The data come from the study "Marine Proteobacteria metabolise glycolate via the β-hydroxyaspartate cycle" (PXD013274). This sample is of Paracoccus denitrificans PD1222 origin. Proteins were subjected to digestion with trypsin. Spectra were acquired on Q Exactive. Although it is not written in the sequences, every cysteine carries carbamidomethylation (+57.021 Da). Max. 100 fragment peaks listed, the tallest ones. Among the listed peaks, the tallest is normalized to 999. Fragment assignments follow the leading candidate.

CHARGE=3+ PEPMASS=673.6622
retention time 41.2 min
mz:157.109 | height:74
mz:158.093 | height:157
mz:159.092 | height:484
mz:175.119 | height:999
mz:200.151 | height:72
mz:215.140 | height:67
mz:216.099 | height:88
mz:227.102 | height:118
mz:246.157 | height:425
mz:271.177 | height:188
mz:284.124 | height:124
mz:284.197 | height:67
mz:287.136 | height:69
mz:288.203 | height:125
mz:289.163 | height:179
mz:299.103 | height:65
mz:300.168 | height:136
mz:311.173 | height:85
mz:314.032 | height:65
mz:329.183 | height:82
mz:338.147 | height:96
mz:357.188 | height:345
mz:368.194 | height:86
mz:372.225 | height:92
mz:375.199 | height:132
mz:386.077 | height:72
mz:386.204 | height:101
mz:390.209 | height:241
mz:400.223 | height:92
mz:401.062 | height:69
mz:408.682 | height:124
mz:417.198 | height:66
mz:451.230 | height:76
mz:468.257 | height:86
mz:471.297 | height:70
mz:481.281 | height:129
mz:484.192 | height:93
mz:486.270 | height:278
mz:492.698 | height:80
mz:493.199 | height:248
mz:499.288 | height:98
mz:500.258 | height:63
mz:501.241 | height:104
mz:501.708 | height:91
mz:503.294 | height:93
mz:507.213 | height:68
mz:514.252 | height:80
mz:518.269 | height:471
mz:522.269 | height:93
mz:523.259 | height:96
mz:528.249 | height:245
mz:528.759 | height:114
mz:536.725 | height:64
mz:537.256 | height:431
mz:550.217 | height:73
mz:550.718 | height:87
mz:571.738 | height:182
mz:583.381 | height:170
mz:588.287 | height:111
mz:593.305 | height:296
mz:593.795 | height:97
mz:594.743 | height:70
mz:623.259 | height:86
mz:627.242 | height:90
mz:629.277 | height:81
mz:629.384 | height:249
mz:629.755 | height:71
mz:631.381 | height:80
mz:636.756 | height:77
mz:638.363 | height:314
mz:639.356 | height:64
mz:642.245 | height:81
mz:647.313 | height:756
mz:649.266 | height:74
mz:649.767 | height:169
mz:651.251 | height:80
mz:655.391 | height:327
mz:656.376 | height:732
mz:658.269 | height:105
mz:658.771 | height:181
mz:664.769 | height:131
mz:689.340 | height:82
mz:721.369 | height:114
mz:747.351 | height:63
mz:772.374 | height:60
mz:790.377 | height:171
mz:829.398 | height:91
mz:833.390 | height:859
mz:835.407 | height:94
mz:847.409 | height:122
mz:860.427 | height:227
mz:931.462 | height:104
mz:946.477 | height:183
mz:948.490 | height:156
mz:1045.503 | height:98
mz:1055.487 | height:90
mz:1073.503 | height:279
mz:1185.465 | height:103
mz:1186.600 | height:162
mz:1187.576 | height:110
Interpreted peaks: y1-H2O (157.11), y1-NH3 (158.09), immonium W (159.09), y1 (175.12), TGG internal (216.10), PE internal (227.10), GPE internal (284.12), QTG internal (287.14), y3 (289.16), b3 (338.15), y4 (390.21), y7-NH3++ (408.68), y7++ (417.20), b4 (451.23), y5-H2O (500.26), y5-NH3 (501.24), y5 (518.27), b10-H2O++ (528.25), b10++ (537.26), b5 (588.29), b11++ (593.80), y6 (647.31), b6 (689.34), b7-H2O (772.37), b7 (790.38), b8-H2O (829.40), y7 (833.39), b8 (847.41), y8 (946.48), a10 (1045.50), b10-H2O (1055.49), b10 (1073.50), b11 (1186.60)
Sequence: EAHLHTTGPEIWEQTGGR, confident
Chemical formula: C87H131N27O29; Intensity explained: 45%; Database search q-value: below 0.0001; Source protein: Pyridoxal-5'-phosphate-dependent enzyme, beta subunit (Pden_3861, A1B8T3); Neutral mass: 2017.965 Da